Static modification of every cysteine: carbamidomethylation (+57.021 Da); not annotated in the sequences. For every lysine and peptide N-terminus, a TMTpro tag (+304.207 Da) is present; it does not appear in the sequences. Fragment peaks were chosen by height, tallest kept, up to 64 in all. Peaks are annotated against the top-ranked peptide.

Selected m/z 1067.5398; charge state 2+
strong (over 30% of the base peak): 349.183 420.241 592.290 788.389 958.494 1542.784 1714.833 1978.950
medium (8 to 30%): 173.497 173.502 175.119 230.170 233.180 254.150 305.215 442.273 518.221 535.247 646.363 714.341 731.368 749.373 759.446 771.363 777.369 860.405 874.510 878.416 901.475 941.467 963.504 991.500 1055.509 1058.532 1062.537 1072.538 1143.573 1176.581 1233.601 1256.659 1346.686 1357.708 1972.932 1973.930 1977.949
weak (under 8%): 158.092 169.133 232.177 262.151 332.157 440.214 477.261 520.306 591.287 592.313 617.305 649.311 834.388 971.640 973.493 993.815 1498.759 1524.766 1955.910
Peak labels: [(175.119, "y1 +R"), (262.151, "y2 +S"), (349.183, "y3 +S"), (535.247, "y5 +GE"), (731.368, "y7 +PV"), (788.389, "y8 +G"), (901.475, "y9 +L"), (958.494, "y10 +G"), (1072.538, "y11 +N"), (1143.573, "y12 +A"), (1256.659, "y13 +L"), (1357.708, "y14 +T"), (1542.784, "y16 +GQ"), (1714.833, "y18 +GD"), (420.241, "b1 +D"), (477.261, "b2 +G"), (592.290, "b3 +D"), (649.311, "b4 +G"), (777.369, "b5 +Q"), (878.416, "b6 +T"), (991.500, "b7 +L"), (1062.537, "b8 +A"), (1176.581, "b9 +N"), (1233.601, "b10 +G"), (1346.686, "b11 +L"), (158.092, "y1-NH3"), (332.157, "y3-NH3"), (518.221, "y5-NH3"), (714.341, "y7-NH3"), (771.363, "y8-NH3"), (941.467, "y10-NH3"), (1055.509, "y11-NH3"), (1524.766, "y16-H2O"), (860.405, "b6-H2O"), (973.493, "b7-H2O"), (749.373, "a5"), (963.504, "a7"), (1058.532, "parent-H2O²⁺"), (254.150, "internal-GPV"), (305.215, "cleaved tag")]
First choice: DGDGQTLANGLGPVGESSR
ID confidence: firm
Calculated monoisotopic mass: 2133.0623 Da
Precursor mass error: +1.3 ppm
Share of listed intensity explained: 74%
Cleavages seen: 16 of 18
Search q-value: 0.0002
Stretches of unproven order: P13-V14, G15-E16

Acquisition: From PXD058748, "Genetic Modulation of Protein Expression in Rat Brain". The sample comes from Rattus norvegicus. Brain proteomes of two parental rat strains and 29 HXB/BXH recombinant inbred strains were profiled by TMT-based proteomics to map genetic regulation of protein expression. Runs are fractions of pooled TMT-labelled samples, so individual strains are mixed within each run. Sample details: material: whole brain. The sample was digested using trypsin. Data were collected with HCD fragmentation on Orbitrap Fusion.